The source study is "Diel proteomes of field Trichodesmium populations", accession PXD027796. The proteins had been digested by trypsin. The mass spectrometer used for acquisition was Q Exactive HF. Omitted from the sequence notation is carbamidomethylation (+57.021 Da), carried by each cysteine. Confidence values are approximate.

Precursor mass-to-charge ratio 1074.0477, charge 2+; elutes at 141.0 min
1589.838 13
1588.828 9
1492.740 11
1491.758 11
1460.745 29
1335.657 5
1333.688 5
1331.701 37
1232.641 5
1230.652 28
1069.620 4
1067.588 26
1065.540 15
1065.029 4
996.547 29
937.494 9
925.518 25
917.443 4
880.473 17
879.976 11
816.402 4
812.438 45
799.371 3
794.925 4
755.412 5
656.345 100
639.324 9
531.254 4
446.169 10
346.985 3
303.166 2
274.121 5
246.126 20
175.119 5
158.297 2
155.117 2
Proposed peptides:
1) CLN[Deamidated]GLKETYAALGVPAGNAAR	98%
Molecular formula: C92H151N27O30S; Calculated monoisotopic mass: 2146.0841 Da; Explained intensity: 88%; Bonds covered: 14 of 20; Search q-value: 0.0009
Peak labels:
ion	m/z
y1	175.119
y7	656.345
y8	755.412
y9	812.438
y10	925.518
y11	996.547
y12	1067.588
y13	1230.652
y14	1331.701
y15	1460.745
y16++	794.925
y18++	879.976
y19++	937.494
b2	274.121
b4	446.169
b7	816.402
b8	917.443
b12	1335.657
b14	1491.758
y7-NH3	639.324
b7-NH3	799.371
a2	246.126
parent-H2O++	1065.029
parent-NH3++	1065.540
y18++ isotope	880.473